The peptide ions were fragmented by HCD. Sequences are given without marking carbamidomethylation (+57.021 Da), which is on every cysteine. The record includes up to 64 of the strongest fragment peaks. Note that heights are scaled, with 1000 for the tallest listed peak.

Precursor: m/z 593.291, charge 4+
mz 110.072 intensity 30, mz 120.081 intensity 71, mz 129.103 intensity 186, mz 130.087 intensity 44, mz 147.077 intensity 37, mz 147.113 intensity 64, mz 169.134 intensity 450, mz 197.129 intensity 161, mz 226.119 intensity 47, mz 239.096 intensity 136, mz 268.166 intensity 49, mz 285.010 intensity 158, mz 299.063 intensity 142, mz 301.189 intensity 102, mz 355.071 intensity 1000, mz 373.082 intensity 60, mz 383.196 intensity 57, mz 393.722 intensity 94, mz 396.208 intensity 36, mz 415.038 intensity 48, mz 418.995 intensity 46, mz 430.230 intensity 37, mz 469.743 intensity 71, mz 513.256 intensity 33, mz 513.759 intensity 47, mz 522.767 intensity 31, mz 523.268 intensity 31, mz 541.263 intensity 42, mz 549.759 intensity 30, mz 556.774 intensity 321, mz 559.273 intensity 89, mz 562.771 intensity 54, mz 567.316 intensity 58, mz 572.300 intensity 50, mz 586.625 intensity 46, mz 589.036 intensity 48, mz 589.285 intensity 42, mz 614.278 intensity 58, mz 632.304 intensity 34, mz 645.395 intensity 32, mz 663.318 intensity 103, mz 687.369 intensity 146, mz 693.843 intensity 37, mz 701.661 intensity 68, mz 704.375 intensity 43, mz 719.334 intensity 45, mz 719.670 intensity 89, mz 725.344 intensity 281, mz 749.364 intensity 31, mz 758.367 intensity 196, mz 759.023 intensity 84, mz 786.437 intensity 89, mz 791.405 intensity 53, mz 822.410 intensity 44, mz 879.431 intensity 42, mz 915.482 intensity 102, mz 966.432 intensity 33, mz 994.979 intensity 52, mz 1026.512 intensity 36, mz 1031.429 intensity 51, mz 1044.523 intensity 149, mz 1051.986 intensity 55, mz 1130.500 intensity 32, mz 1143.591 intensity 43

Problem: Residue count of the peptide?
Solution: The peptide has 21 residues.

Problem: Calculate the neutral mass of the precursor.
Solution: 2369.135 Da. Working: subtract the proton mass 1.00728 from the m/z, then multiply by 4.

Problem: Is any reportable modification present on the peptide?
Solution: None.

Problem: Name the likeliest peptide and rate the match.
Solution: PVADTENKENEVEEVKEEGPK (almost certain, 99%)

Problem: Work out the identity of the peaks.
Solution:
y1-H2O: 129.103
y1-NH3: 130.087
y1: 147.113
a2: 169.134
b2: 197.129
b3: 268.166
y3: 301.189
b4: 383.196
y7++: 393.722
y4: 430.230
y9-H2O++: 513.759
y9++: 522.767
y9++ 13C: 523.268
y5-H2O: 541.263
b10++: 549.759
y5: 559.273
y10++: 572.300
y15+++: 586.625
p-NH3++++: 589.036
p-NH3++++ 13C: 589.285
b11++: 614.278
y17+++: 663.318
y6: 687.369
y12++: 693.843
y18+++: 701.661
b13-H2O++: 719.334
y19+++: 725.344
y13-H2O++: 749.364
y13++: 758.367
y7: 786.437
y14++: 822.410
y15++: 879.431
y8: 915.482
y9-H2O: 1026.512
y9: 1044.523
y18++: 1051.986
y10: 1143.591